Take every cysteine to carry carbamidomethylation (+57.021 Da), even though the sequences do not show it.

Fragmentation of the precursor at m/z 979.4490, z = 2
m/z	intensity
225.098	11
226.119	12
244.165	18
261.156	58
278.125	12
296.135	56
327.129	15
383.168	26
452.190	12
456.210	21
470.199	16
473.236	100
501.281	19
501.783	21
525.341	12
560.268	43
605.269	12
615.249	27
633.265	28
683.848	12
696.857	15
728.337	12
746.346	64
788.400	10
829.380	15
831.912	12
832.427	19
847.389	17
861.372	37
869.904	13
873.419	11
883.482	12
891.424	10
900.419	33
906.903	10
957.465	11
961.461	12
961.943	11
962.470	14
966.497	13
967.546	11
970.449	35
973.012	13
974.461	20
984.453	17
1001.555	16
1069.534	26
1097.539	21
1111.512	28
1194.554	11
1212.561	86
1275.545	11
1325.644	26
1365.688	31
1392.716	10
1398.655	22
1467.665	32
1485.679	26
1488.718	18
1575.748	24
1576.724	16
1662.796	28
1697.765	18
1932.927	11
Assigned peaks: 261.156 = y2 +NK; 473.236 = y4 +PD; 560.268 = y5 +S; 861.372 = y7 +DW; 974.461 = y8 +L; 1111.512 = y9 +H; 1325.644 = y11 +IT; 1488.718 = y12 +Y; 1575.748 = y13 +S; 1662.796 = y14 +S; 900.419 = y15^2 +H; 296.135 = b3 +TGH; 383.168 = b4 +S; 470.199 = b5 +S; 633.265 = b6 +Y; 746.346 = b7 +I; 847.389 = b8 +T; 984.453 = b9 +H; 1097.539 = b10 +L; 1212.561 = b11 +D; 1398.655 = b12 +W; 1485.679 = b13 +S; 1697.765 = b15 +PD; 456.210 = y4-NH3; 891.424 = y15-H2O^2; 278.125 = b3-H2O; 452.190 = b5-H2O; 615.249 = b6-H2O; 728.337 = b7-H2O; 829.380 = b8-H2O; 1194.554 = b11-H2O; 1467.665 = b13-H2O; 605.269 = a6; 970.449 = p-H2O^2; 225.098 = int HS; 327.129 = int PDN
Assignment: TGHSSYITHLDWSPDNK - high
Chemical formula: C86H124N24O29 | Error: -6.7 ppm | Intensity explained: 72% | Backbone bonds with an ion: 13 of 16 | Residues the ladder does not order: T1-G2, P14-D15, N16-K17

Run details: Sample from Homo sapiens. Cells lysed in 8 M urea, 50 mM NH4HCO3 and 5 mM IAA; sequential Lys-C/trypsin in-solution digestion; C18 Sep-Pak cleanup; 24 fractions; LC-MS/MS on Q Exactive; Mascot search against Swiss-Prot. Sample conditions: run type: fraction series; strain: Hep3B; material: cells; health: hepatocellular carcinoma; method: Q Exactive, data-dependent LC-MS/MS; fraction: fraction 5. Fragmentation technique: HCD.